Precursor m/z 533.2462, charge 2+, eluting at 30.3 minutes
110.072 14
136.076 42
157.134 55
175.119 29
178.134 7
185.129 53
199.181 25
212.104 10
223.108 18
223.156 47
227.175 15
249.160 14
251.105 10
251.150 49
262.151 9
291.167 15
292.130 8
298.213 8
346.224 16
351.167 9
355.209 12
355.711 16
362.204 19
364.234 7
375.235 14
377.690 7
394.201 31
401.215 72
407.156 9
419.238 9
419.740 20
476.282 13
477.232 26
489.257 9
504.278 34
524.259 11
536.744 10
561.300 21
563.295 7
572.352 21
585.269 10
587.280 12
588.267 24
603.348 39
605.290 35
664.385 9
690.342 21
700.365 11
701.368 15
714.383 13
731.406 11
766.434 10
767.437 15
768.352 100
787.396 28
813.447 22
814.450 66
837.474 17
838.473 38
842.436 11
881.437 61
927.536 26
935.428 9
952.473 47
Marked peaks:
175.119  y1
504.278  y4
561.300  y5
690.342  y6
787.396  y7
394.201  y7++
251.105  a2
136.076  imm(Y)
Rank 1: YDPEGDITR 90%
Modifications: none | Chemical formula: C45H68N12O18 | Calculated mass: 1064.4775 Da | Mass error: +0.4 ppm | Share of listed intensity explained: 15% | Backbone bonds with an ion: 5 of 8 | Neutral mass: 1064.478 Da
Apparently also in the isolation window: HLLLADPER [z=2] - b2 251.150, b3 364.234, y3 401.215, y5 587.280, y6 700.365, y7 813.447

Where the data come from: The sample was obtained from Moorella thermoacetica ATCC 39073. Experimental condition: strain: ATCC 39073. Cleavage enzyme: trypsin. These are HCD spectra acquired on Orbitrap Fusion Lumos.